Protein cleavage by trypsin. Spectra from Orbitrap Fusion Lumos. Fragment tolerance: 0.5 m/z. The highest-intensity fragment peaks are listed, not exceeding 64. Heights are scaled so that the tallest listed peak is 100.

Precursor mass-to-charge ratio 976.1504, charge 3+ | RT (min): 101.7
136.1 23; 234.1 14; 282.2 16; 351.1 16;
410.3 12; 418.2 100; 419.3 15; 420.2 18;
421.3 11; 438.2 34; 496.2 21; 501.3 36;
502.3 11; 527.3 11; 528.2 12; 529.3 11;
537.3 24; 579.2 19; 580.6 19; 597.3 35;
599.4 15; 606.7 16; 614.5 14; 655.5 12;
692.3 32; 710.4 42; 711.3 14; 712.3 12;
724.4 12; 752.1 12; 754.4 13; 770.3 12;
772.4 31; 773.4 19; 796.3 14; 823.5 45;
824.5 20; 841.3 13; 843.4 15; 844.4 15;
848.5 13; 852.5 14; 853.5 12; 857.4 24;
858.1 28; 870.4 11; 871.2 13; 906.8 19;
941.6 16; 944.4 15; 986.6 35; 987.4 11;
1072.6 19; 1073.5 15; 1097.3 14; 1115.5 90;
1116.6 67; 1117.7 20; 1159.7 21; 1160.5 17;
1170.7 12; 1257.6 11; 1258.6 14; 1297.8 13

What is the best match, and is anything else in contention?
SLAHSTIIYEPPSSSVSGATAGTIT[Phospho]PSSK (confidence 0.98)

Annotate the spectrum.
y2 = 234.1 | y4 = 418.2 | y5 = 599.4 | y6 = 712.3 | y8 = 870.4 | y13 = 1257.6 | y18++ = 858.1 | y19++ = 906.8 | b5 = 496.2 | b6 = 597.3 | b7 = 710.4 | b8 = 823.5 | b9 = 986.6 | b10 = 1115.5 | b11++ = 606.7 | b12++ = 655.5 | y5-H3PO4 = 501.3 | y7-NH3 = 796.3 | y8-H3PO4 = 772.4 | y9-H3PO4 = 843.4 | y12-H3PO4 = 1072.6 | y14-H3PO4 = 1258.6 | b6-H2O = 579.2 | b7-H2O = 692.3 | imm(Y) = 136.1 | y4 13C = 419.3 | y5-H3PO4 13C = 502.3 | b7 13C = 711.3 | y8-H3PO4 13C = 773.4 | b8 13C = 824.5 | b9 13C = 987.4 | y12-H3PO4 13C = 1073.5 | b10 13C = 1116.6

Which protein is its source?
WD repeat-containing protein YPL247C (YPL247C, Q12523), residues 319 to 347.

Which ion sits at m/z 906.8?
Assignment for m/z 906.8: y19++, i.e. the last 19 residues (PPSSSVSGATAGTITPSSK), charge 2+.

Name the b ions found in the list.
b5, b6, b7, b8, b9, b10, b11 and b12.